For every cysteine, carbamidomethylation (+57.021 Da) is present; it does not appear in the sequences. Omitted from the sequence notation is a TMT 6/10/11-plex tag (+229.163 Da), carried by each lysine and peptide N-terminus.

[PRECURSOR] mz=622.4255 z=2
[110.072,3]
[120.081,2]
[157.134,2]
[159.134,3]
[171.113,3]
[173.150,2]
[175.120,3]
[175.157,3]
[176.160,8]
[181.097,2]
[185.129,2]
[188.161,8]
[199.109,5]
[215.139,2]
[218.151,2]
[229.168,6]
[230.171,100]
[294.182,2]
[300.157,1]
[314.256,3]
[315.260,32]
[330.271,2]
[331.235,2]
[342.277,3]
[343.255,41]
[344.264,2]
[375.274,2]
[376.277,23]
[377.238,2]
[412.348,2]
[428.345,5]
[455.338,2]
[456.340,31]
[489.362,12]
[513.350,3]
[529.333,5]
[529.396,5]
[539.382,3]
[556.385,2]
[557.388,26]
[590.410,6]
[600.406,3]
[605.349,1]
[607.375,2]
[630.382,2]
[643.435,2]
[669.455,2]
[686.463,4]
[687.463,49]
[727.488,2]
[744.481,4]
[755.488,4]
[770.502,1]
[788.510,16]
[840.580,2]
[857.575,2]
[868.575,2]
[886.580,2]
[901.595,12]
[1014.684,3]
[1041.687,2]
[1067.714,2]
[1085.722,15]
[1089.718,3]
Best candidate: ILTPTLK
Probability correct: 99%
Mods: only the fixed ones
Chemical formula: C53[13C]8H108N10[15N]2O14
Cleavages seen: 6 of 6
Order not fixed by the main ion series: none
Labelled peaks: 230.171 -> intact tag | 687.463 -> y4 | 343.255 -> b1 | 315.260 -> a1 | 456.340 -> b2 | 557.388 -> b3 | 376.277 -> y1 | 788.510 -> y5 | 489.362 -> y2 | 901.595 -> y6 | 590.410 -> y3 | 529.396 -> a3 | 428.345 -> a2 | 199.109 -> internal-TP | 755.488 -> b5 | 539.382 -> b3-H2O | 171.113 -> internal-TP-CO | 868.575 -> b6 | 181.097 -> internal-TP-H2O | 669.455 -> y4-H2O | 840.580 -> a6 | 215.139 -> internal-LT | 300.157 -> internal-TPT | 770.502 -> y5-H2O

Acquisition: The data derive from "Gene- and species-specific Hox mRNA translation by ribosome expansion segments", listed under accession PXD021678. The sample material stems from Mus musculus. Proteins were cut into peptides with trypsin. The instrument in this experiment was LTQ Orbitrap Elite; ions were fragmented by HCD.